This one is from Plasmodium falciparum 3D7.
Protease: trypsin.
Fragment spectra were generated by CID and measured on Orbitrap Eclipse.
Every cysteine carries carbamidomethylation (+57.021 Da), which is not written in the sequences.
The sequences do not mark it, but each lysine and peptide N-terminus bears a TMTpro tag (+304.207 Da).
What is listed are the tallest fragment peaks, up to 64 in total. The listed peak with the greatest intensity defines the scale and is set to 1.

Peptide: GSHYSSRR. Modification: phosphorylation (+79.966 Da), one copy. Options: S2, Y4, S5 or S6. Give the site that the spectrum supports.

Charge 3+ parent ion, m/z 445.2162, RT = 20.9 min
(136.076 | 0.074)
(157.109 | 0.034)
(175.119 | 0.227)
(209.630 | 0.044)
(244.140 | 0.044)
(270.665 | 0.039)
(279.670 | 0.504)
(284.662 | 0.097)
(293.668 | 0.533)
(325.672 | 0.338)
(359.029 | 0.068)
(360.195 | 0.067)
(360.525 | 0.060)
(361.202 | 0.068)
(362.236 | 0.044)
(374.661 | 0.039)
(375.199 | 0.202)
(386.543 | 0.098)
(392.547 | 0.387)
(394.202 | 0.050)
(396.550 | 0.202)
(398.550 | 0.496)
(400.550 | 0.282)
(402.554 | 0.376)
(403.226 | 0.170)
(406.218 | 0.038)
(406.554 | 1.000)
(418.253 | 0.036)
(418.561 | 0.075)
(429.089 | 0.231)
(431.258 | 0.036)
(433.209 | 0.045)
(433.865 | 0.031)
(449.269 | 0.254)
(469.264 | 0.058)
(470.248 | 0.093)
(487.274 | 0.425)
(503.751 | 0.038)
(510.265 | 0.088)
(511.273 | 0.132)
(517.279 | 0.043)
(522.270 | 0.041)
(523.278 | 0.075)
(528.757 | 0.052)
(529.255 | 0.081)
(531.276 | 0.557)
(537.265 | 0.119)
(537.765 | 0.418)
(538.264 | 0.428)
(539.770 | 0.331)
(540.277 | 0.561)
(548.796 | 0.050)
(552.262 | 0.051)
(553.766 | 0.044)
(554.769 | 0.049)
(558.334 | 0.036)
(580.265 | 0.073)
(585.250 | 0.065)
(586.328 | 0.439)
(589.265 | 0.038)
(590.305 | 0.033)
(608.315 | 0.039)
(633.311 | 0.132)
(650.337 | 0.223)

Site: S5. Peptide: GSHYS[Phospho]SRR. Agreement with b4++ at 375.199 and y4 at 585.250 is found for S5 but not for Y4. The ion evidence from y3++ at 209.630 and y3 at 418.253 matches a modified S5 and not a modification on S6. A fit to b3++ at 293.668, b2 at 449.269 and b3 at 586.328 is obtained with S5 and not with S2.

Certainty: 85%
Next best: GSHYSS[Phospho]RR: 15%
Fragment annotation for the leading candidate: b7-H3PO4++ (531.276), b3++ (293.668), b3 (586.328), y4-H3PO4 (487.274), y5-H3PO4++ (325.672), b2 (449.269), y1 (175.119), y5-H3PO4 (650.337), b4++ (375.199), b3-H2O++ (284.662), immonium Y (136.076), b7++ (580.265), y4 (585.250), y6-H3PO4++ (394.202), b1 (362.236), y3++ (209.630), y4-H3PO4++ (244.140), y5++ (374.661), a3 (558.334), y3 (418.253), b2-H2O (431.258), y1-H2O (157.109)